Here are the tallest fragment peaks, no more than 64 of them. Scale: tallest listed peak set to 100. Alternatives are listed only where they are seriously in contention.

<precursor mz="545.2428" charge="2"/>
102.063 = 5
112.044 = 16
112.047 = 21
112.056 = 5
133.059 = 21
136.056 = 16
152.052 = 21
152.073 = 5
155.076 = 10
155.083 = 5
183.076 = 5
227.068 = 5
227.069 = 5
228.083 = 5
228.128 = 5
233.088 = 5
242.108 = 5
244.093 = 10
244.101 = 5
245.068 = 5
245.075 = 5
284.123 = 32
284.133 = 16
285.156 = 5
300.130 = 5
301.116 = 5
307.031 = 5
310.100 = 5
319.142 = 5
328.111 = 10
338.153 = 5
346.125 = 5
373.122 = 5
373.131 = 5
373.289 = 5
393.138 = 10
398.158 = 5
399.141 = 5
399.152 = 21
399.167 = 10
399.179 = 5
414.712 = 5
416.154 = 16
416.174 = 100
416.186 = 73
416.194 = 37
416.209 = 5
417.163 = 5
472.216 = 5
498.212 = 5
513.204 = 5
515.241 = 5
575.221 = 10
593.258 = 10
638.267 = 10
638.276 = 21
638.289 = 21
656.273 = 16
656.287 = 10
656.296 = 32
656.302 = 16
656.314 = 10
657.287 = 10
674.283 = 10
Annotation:
y1 +N: 133.059
y4 +PGE: 416.174
y5 +V: 515.241
b4: 373.131
b6 +TT: 575.221
b7 +V: 674.283
y2-H2O: 244.093
y2-NH3: 245.075
y4-H2O: 398.158
y5-NH3: 498.212
b7-H2O: 656.287
int(PGE): 284.123
Likeliest peptide: GAEDTTVPGEN - 90%
Calculated monoisotopic mass: 1088.4622 Da; Precursor mass error: +8.1 ppm; Matched intensity: 28%; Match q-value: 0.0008; From protein: malate dehydrogenase (NADP(+)) (NADP-mdh, Q9FNS5); Residues: 405-415; Taxon: Chlamydomonas reinhardtii; Observed mass: 1088.471 Da; Order not shown by the fragments: G1-D4, P8-E10

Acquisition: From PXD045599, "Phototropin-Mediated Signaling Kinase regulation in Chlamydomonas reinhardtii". Biological source: Chlamydomonas reinhardtii. Digested with trypsin. Acquisition instrument: TripleTOF 5600.